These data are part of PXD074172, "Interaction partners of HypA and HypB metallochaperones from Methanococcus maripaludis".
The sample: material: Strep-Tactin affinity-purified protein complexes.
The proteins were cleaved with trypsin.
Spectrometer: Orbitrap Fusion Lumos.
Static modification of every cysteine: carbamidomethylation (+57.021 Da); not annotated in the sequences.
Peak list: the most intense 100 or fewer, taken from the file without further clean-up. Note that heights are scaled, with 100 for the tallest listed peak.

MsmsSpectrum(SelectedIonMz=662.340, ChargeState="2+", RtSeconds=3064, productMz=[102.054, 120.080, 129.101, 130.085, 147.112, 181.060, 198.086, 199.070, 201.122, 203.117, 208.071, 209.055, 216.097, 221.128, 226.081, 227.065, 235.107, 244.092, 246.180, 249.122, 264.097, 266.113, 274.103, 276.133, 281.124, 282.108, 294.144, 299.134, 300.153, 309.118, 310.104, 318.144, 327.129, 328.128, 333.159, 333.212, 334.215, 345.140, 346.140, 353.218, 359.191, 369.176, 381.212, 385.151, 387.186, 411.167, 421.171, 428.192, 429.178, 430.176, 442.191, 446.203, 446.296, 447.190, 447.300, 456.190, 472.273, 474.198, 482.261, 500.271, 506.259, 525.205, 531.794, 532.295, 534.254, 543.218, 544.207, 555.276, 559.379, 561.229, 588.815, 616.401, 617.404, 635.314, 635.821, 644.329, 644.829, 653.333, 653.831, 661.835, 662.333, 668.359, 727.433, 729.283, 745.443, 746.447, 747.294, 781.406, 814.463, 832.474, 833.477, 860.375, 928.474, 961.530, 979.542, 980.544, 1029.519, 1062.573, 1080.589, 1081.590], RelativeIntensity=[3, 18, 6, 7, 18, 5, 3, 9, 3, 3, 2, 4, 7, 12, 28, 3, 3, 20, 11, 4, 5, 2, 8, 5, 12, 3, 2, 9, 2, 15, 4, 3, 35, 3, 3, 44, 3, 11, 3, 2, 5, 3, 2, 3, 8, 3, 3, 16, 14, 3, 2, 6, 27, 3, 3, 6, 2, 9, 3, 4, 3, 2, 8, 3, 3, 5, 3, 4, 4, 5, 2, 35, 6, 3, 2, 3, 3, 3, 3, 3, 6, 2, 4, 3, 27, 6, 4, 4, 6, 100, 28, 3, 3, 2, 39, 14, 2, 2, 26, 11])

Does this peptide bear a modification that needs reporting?
No reportable modification.

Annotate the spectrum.
147.112 -> y(1) +K; 246.180 -> y(2) +V; 333.212 -> y(3) +S; 446.296 -> y(4) +I; 559.379 -> y(5) +I; 616.401 -> y(6) +G; 745.443 -> y(7) +E; 832.474 -> y(8) +S; 979.542 -> y(9) +F; 1080.589 -> y(10) +T; 244.092 -> b(2) +EN; 345.140 -> b(3) +T; 129.101 -> y(1)-H2O; 130.085 -> y(1)-NH3; 727.433 -> y(7)-H2O; 814.463 -> y(8)-H2O; 961.530 -> y(9)-H2O; 1062.573 -> y(10)-H2O; 531.794 -> y(10)-H2O^2+; 588.815 -> y(11)-H2O^2+; 226.081 -> b(2)-H2O; 227.065 -> b(2)-NH3; 327.129 -> b(3)-H2O; 474.198 -> b(4)-H2O; 561.229 -> b(5)-H2O; 747.294 -> b(7)-H2O; 860.375 -> b(8)-H2O; 102.054 -> a(1); 216.097 -> a(2); 653.333 -> parent-H2O^2+; 201.122 -> internal IS; 221.128 -> internal TF-CO; 235.107 -> internal FS; 249.122 -> internal TF; 274.103 -> internal SEG; 300.153 -> internal EGI; 387.186 -> internal SEGI; 421.171 -> internal FSEG; 120.080 -> imm. F; 334.215 -> y(3) M+1; 447.300 -> y(4) M+1; 532.295 -> y(10)-H2O^2+ M+1; 617.404 -> y(6) M+1; 653.831 -> parent-H2O^2+ M+1; 746.447 -> y(7) M+1; 833.477 -> y(8) M+1; 980.544 -> y(9) M+1; 1081.590 -> y(10) M+1

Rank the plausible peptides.
ENTFSEGIISVK
Estimated confidence: 0.99
Other contenders: none

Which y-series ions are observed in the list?
y1, y2, y3, y4, y5, y6, y7, y8, y9 and y10.

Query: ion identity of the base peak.
Ion y(8) is the peak at m/z 832.474: the last 8 residues (SEGIISVK), charge 1+.